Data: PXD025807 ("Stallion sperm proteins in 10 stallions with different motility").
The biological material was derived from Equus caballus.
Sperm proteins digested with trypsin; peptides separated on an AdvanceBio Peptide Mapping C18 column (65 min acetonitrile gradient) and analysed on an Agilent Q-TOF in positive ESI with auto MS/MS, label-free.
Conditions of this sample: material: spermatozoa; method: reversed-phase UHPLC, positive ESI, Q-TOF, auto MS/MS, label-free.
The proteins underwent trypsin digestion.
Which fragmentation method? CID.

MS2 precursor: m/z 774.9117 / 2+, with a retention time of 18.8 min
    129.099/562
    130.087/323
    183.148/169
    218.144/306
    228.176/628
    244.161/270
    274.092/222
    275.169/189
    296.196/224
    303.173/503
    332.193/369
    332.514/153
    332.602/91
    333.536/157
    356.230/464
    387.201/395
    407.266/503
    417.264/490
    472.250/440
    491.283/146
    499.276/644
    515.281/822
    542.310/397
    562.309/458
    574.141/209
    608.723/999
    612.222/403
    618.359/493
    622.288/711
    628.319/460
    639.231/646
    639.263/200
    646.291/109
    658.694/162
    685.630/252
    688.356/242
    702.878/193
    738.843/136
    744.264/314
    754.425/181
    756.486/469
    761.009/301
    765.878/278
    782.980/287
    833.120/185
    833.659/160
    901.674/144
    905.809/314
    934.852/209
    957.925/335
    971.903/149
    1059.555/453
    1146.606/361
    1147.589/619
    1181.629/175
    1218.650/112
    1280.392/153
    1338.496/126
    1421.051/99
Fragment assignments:
mz,ion
130.087,y1-NH3
275.169,y2
332.193,b3
472.250,b5-H2O
754.425,y6
1059.555,y9
1146.606,b11
Top candidate: AFLASAAYLTHQQK
Confidence: strong
Runners-up: none
Molecular formula: C71H109N19O20; Theoretical neutral mass: 1547.8096 Da; Error: -0.5 ppm; Share of listed intensity explained: 12%; Backbone bonds with an ion: 5 of 13; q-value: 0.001; Protein's organism: Equus caballus; Neutral mass: 1547.809 Da; Residues the ladder does not order: A1-L3, A4-S5, A6-Y8, L9-H11, Q13-K14